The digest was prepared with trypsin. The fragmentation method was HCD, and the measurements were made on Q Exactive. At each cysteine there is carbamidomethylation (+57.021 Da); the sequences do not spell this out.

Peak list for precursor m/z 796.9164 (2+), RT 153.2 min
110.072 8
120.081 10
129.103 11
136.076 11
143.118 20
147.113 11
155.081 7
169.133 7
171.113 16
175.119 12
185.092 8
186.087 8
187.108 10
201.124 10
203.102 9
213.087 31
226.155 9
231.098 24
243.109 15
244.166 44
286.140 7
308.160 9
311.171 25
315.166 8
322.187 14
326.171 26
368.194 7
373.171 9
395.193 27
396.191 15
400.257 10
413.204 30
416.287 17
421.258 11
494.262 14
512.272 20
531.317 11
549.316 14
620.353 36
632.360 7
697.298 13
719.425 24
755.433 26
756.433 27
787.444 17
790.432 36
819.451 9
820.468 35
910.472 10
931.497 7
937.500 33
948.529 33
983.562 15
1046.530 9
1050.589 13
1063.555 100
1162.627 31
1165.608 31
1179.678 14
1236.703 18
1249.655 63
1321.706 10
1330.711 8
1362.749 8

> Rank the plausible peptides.
ETISVDQTVAQVFR
How sure: 99%

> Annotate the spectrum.
120.081	imm. F
143.118	VA-CO internal
171.113	VA internal
175.119	y1
187.108	SV internal
201.124	IS internal
203.102	a2
213.087	b2-H2O
231.098	b2
322.187	y2
326.171	b3-H2O
413.204	b4-H2O
421.258	y3
512.272	b5-H2O
549.316	y4
620.353	y5
719.425	y6
820.468	y7
931.497	y8-NH3
948.529	y8
1046.530	y9-NH3
1063.555	y9
1162.627	y10
1249.655	y11
1362.749	y12